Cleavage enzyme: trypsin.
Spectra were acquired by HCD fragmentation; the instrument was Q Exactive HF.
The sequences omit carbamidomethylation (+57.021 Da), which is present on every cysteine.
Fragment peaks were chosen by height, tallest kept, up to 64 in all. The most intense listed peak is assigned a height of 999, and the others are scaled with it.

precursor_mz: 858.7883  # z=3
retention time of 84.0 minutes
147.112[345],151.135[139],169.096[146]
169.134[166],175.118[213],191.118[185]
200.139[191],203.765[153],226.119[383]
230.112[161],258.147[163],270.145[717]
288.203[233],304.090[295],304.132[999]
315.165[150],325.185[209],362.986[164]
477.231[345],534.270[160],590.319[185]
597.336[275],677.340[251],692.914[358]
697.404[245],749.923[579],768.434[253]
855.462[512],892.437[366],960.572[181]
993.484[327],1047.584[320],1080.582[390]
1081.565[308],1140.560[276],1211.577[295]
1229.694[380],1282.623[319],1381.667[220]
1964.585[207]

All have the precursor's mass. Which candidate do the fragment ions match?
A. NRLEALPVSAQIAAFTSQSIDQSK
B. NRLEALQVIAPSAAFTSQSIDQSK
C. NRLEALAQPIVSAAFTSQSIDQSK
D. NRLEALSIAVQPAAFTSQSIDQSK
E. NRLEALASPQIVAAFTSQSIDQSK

Answer: E (NRLEALASPQIVAAFTSQSIDQSK). Count of matched b and y ions: 10 for A, 10 for B, 11 for C, 10 for D and 14 for E.

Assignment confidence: near certain
Explained peaks: 855.462: b_8+, 1080.582: b_10+, 892.437: y_8+, 477.231: y_4+, 147.112: y_1+, 993.484: y_9+, 1282.623: y_12+, 1211.577: y_11+, 1140.560: y_10+, 597.336: b_11++, 768.434: b_7+, 677.340: y_6+, 697.404: b_6+, 590.319: y_5+, 230.112: y_4-H2O++